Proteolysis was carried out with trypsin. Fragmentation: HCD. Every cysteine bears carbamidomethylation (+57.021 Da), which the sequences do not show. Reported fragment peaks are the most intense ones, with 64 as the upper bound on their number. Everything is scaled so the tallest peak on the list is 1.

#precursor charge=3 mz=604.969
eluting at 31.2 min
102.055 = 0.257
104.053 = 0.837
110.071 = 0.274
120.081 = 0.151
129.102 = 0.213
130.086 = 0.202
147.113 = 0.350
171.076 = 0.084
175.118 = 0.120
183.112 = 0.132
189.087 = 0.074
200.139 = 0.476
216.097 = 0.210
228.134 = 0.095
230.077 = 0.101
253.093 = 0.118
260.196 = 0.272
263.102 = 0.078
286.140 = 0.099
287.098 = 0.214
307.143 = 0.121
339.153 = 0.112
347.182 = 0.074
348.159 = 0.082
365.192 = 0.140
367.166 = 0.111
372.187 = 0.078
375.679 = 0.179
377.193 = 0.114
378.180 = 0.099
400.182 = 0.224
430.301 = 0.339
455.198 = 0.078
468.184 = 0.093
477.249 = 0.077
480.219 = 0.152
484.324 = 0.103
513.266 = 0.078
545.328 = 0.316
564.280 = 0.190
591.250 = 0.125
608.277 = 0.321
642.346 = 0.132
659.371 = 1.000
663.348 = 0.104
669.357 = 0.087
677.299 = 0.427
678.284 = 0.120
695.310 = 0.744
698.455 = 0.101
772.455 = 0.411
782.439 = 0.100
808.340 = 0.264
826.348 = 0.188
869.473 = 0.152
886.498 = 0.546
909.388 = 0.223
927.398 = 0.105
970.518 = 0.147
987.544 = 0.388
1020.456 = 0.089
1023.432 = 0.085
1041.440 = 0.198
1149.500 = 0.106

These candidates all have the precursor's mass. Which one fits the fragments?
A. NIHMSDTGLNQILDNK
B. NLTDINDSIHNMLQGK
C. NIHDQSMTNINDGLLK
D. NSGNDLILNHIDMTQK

Option: C; peptide: NIHDQSMTNINDGLLK. b and y ions matched: 3 for A, 2 for B, 17 for C and 1 for D.

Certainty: 99%
Assignments:
659.37 → y6
104.05 → immonium M
695.31 → b6
886.50 → y8
200.14 → a2
677.30 → b6-H2O
772.46 → y7
987.54 → y9
147.11 → y1
430.30 → y4
608.28 → b5
545.33 → y5
110.07 → immonium H
260.20 → y2
808.34 → b7-H2O
400.18 → int INDG
909.39 → b8-H2O
287.10 → int NDG
129.10 → y1-H2O
216.10 → int QS
130.09 → y1-NH3
1041.44 → b9
826.35 → b7
480.22 → b4
869.47 → y8-NH3
970.52 → y9-NH3
365.19 → b3
642.35 → y6-NH3
591.25 → b5-NH3
678.28 → b6-NH3
253.09 → int HD
339.15 → b6-H2O++
927.40 → b8
230.08 → int ND
286.14 → int DGL
228.13 → b2
468.18 → int HDQS
1023.43 → b9-H2O
348.16 → b6++
455.20 → b8-H2O++
347.18 → b3-H2O